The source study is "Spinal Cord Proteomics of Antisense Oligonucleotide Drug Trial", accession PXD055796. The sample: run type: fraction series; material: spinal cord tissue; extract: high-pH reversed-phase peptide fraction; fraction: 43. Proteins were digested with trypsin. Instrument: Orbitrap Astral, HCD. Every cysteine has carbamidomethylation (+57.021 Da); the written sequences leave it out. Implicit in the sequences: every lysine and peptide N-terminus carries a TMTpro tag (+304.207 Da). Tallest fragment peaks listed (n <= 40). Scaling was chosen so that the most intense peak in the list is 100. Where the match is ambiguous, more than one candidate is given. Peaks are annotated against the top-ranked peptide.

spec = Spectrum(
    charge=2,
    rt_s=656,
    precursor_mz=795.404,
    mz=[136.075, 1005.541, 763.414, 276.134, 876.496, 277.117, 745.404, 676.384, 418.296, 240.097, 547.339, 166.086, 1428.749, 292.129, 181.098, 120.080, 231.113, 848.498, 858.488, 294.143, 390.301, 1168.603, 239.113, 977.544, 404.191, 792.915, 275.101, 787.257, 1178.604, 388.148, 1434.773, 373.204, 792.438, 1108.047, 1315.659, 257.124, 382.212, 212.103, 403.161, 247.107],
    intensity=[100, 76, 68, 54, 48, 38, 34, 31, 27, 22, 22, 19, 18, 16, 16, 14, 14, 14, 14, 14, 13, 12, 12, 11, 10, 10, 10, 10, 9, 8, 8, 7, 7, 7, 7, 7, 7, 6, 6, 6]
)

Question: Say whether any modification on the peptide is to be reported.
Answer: Nope.

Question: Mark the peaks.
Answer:
- 166.09: y1 +F
- 294.14: y2 +Q
- 418.30: b1 +L
- 547.34: b2 +E
- 676.38: b3 +E
- 763.41: b4 +S
- 876.50: b5 +L
- 1005.54: b6 +E
- 1168.60: b7 +Y
- 276.13: y2-H2O
- 277.12: y2-NH3
- 404.19: y3-H2O
- 745.40: b4-H2O
- 858.49: b5-H2O
- 390.30: a1
- 848.50: a5
- 977.54: a6
- 257.12: int. QQ
- 292.13: int. YQ
- 120.08: imm F
- 136.08: imm Y

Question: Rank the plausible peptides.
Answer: LEESLEYQQF [confident]

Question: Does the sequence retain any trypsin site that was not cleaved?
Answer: No, none.

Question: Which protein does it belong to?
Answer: Spectrin alpha chain, non-erythrocytic 1 (SPTAN1, Q13813), residues 1866 to 1875.